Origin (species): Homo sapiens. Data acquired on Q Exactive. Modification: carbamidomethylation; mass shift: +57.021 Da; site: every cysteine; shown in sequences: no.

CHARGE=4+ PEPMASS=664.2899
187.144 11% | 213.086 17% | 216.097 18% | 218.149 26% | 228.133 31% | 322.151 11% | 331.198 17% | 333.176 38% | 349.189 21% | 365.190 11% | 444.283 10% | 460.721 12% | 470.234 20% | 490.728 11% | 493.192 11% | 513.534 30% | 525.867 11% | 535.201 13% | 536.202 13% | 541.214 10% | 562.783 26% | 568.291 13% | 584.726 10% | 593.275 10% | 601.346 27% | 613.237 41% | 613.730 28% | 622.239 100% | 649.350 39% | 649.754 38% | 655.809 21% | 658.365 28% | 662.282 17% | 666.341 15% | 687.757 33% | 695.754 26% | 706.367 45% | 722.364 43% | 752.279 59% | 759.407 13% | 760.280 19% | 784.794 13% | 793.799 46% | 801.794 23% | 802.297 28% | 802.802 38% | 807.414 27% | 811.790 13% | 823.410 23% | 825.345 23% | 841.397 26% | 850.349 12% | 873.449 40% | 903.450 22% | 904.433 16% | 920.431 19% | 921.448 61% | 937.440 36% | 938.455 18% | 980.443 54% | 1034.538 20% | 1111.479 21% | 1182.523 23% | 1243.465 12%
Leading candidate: VQHCHYCGGSGMETINTGPFVM(+15.99)R - 0.60 / VQHCHYCGGSGM(+15.99)ETINTGPFVMR - 0.35
Protein match: DnaJ homolog subfamily A member 3, mitochondrial (DNAJA3, Q96EY1)
Location: 250-272
Organism: Homo sapiens
What each peak is, taking the likeliest candidate: y2 = 322.151, y4 = 568.291, y5^2 = 333.176, y6 = 722.364, y7 = 823.410, b2 = 228.133, b3 = 365.190, b5 = 662.282, b6 = 825.345, b7^2 = 493.192, b11 = 1243.465, b11^2 = 622.239, b12^2 = 687.757, b13^2 = 752.279, b14^2 = 802.802, y5-64 = 601.346, y6-64 = 658.365, y7-64 = 759.407, y8-64 = 873.449, y8-17 = 920.431, y8-17^2 = 460.721, b9-18^2 = 541.214, b10-18^2 = 584.726, b11-18^2 = 613.237, b11-17^2 = 613.730, b14-18^2 = 793.799, b15-18^2 = 850.349, internal NT = 216.097